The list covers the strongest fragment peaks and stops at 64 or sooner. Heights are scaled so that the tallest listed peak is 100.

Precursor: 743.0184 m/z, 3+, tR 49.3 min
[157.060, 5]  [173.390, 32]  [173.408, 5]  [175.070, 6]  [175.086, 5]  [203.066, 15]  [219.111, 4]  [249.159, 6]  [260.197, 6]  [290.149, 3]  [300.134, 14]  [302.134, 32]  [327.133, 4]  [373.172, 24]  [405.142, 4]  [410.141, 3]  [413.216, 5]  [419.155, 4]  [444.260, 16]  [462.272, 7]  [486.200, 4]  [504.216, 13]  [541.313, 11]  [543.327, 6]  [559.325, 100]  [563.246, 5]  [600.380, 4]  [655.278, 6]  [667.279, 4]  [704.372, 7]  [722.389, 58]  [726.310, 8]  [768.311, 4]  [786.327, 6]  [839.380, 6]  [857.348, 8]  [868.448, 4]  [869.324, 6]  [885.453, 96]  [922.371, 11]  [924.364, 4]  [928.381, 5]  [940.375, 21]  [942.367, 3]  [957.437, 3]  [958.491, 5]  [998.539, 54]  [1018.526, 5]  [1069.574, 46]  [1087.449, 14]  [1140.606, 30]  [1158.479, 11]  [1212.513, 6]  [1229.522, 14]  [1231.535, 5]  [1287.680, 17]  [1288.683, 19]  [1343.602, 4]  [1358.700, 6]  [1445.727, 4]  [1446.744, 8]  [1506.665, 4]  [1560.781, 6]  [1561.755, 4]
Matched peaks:
  260.20 y2
  462.27 y3
  559.33 y4
  722.39 y5
  885.45 y6
  998.54 y7
  1069.57 y8
  1140.61 y9
  1287.68 y10
  1358.70 y11
  1445.73 y12
  1560.78 y13
  203.07 b2
  302.13 b3
  373.17 b4
  504.22 b5
  667.28 b6
  869.32 b8
  940.38 b9
  1087.45 b10
  1158.48 b11
  1229.52 b12
  444.26 y3-H2O
  541.31 y4-H2O
  486.20 b5-H2O
  922.37 b9-H2O
  175.07 a2
  219.11 int. AF
  290.15 int. AFA
  300.13 int. PW[Oxidation]
  327.13 int. YY
  410.14 int. MYD
  413.22 int. PW[Oxidation]I
  1288.68 y10 M+1
Proposed peptides:
* SDVAMYDSAFAALYYPW[Oxidation]IK, probability 90%
Mods: oxidation on W17; Precursor error: -0.4 ppm; Intensity explained: 79%; Protein's organism: Ferrimicrobium acidiphilum; Neutral mass: 2226.033 Da; Residues the ladder does not order: S1-D2, I18-K19

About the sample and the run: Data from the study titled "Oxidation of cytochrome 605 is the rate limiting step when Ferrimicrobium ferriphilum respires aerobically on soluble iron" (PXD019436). In terms of species, the sample is from Ferrimicrobium acidiphilum DSM 19497. Conditions of this sample: run type: fraction series; strain: DSM 19497; material: cells; fraction: basic reverse phase fraction 03. Proteolysis: trypsin. Precursors were fragmented using HCD; instrument: Orbitrap Fusion.